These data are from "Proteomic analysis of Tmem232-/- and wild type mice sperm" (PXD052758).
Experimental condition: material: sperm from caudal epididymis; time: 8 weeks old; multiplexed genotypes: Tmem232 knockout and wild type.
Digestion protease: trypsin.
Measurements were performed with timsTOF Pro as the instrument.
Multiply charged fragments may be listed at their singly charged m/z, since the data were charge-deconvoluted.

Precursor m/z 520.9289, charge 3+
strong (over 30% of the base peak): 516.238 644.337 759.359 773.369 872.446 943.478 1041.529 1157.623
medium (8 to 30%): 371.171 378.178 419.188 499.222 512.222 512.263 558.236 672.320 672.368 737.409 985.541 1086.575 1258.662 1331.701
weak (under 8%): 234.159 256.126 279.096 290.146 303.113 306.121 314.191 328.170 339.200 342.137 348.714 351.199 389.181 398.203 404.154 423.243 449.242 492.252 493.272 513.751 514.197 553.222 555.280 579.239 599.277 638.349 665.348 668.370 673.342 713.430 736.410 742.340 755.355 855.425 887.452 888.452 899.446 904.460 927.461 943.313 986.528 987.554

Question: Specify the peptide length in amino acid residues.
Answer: 14 residues in total.

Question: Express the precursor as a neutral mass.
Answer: M = (m/z − 1.00728) × 3 = 1559.765 Da.

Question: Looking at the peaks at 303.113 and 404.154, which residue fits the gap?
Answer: Delta = 101.041; match: threonine (T) (residue mass 101.048).

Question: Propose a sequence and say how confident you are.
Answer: C[+57.0215]AATATILDKPEDR
ID confidence: 99%
Not ruled out: n/a

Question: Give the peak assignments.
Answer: {"y2": 290.146, "b3": 303.113, "b4": 404.154, "y3": 419.188, "y8^2+": 493.272, "y4-NH3": 499.222, "y4": 516.238, "b6-H2O": 558.236, "y5": 644.337, "y12^2+": 665.348, "y6-NH3": 742.340, "y6": 759.359, "y7-NH3": 855.425, "y7": 872.446, "b9-H2O": 899.446, "y8": 985.541, "y9": 1086.575, "y10": 1157.623, "y11": 1258.662}